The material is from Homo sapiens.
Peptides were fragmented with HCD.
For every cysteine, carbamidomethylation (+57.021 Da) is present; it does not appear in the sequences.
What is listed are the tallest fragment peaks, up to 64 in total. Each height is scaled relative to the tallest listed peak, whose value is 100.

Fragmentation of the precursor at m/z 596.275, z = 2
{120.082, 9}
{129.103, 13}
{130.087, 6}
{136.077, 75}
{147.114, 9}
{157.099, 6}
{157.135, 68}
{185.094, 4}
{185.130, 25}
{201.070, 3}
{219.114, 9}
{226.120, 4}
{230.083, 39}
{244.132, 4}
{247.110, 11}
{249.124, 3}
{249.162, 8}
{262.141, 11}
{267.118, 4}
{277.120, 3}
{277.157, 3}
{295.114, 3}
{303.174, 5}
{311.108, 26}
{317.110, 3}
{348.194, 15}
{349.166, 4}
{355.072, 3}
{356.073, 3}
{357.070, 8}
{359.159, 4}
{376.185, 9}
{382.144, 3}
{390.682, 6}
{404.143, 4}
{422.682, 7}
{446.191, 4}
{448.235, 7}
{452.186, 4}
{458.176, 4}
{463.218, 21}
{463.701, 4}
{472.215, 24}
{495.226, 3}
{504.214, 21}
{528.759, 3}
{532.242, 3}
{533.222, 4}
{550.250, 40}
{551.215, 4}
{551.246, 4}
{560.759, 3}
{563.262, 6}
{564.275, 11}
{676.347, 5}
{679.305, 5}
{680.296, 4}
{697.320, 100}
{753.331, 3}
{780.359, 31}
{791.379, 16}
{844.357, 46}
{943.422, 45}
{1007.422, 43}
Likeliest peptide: ALYM(ox)FSSNDK
Reliability: 0.99
Close rivals: -
Modified residues: oxidation on M4
Chemical formula: C52H78N12O18S
Calculated monoisotopic mass: 1190.5278 Da
Matched intensity: 83%
Cleavages seen: 9 of 9
Identified fragments:
ion	m/z
y6	697.32
imm. Y	136.08
a2	157.14
y7	844.36
y8-CH4SO	943.42
y8	1007.42
y5	550.25
y7-CH4SO	780.36
int. YM(ox)	311.11
b2	185.13
y8-CH4SO^2+	472.22
y8^2+	504.21
y4	463.22
b3	348.19
y1-H2O	129.10
y2	262.14
precursor-CH4SO^2+	564.28
imm. F	120.08
y3	376.19
y1	147.11
int. LY-CO	249.16
y7^2+	422.68
y1-NH3	130.09
y7-CH4SO^2+	390.68
y6-H2O	679.31
y6-NH3	680.30
y3-NH3	359.16
y6^2+	349.17
y4-NH3	446.19
int. SSND	404.14
y2-H2O	244.13
int. YM(ox)F	458.18
y5-NH3	533.22
y5-NH3^2+	267.12
int. LY	277.16
b4	495.23
int. M(ox)FS	382.14
int. M(ox)F	295.11
y9^2+	560.76
int. SND	317.11
y9-CH4SO^2+	528.76
y5-H2O	532.24